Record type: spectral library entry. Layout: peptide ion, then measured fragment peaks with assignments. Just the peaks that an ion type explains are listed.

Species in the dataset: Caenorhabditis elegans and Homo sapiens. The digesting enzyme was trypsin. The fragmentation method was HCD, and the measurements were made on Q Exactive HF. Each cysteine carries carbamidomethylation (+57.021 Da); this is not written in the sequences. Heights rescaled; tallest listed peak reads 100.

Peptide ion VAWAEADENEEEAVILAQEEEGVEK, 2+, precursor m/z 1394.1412
258.121 28 internal AW
276.157 17 y2
329.160 13 internal AWA
357.192 24 b3
428.229 33 b4
432.243 41 y4
458.201 25 internal AWAE
543.272 13 y5-H2O
561.286 37 y5
628.300 15 b6
690.328 34 y6
819.375 29 y7
872.365 13 b8
929.425 13 y8-H2O
930.408 39 y8-NH3
947.429 38 y8
1018.466 100 y9
1131.543 93 y10
1244.630 97 y11
1343.700 44 y12
1414.743 26 y13
1543.755 22 y14
1672.818 30 y15
1801.840 14 y16
Posterior probability: 99%